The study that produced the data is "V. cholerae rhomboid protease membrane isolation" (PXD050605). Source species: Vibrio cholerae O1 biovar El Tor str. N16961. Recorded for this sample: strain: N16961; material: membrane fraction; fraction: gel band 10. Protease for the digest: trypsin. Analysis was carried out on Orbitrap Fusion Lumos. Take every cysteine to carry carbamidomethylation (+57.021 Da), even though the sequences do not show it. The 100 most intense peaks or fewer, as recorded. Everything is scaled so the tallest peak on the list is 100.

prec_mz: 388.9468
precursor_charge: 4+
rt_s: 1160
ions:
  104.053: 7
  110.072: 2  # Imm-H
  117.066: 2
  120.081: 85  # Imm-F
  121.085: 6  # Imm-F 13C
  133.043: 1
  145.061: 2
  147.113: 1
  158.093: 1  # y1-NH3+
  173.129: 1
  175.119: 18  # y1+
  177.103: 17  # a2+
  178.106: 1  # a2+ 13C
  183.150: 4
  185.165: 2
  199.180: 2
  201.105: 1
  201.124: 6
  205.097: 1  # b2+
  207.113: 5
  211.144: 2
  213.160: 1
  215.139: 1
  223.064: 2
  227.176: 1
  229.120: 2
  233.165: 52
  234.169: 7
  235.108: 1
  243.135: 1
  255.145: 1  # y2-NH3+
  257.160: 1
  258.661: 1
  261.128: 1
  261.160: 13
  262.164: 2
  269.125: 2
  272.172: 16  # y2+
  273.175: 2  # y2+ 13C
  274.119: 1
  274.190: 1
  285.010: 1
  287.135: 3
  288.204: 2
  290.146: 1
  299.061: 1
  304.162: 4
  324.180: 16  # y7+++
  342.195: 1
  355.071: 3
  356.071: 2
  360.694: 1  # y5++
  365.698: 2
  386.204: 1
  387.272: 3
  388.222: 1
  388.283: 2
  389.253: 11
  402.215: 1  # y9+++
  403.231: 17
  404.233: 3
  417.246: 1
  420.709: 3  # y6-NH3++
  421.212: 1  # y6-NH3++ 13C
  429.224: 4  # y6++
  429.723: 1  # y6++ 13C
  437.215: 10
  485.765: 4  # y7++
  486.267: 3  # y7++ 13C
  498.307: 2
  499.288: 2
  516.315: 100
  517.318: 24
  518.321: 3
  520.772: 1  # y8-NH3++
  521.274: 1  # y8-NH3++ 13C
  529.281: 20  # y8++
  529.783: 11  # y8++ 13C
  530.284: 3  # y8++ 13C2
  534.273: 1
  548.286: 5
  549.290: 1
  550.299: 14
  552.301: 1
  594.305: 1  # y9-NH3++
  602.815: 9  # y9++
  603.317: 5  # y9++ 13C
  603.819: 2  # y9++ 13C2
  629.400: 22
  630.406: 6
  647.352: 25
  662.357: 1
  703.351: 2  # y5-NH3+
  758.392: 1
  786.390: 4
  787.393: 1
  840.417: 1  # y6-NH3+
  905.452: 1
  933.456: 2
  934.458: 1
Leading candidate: GFGSFSLHYREPR
How sure: firm
Chemical formula: C71H101N21O19
Monoisotopic mass: 1551.7583 Da
Error: -0.1 ppm
Bond coverage: 8 of 12
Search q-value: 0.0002
Source protein: Integration host factor subunit beta (ihfB, Q9KQT4)
Protein positions: 47-59
Stretches of unproven order: G1-F2, G3-S4, Y9-E11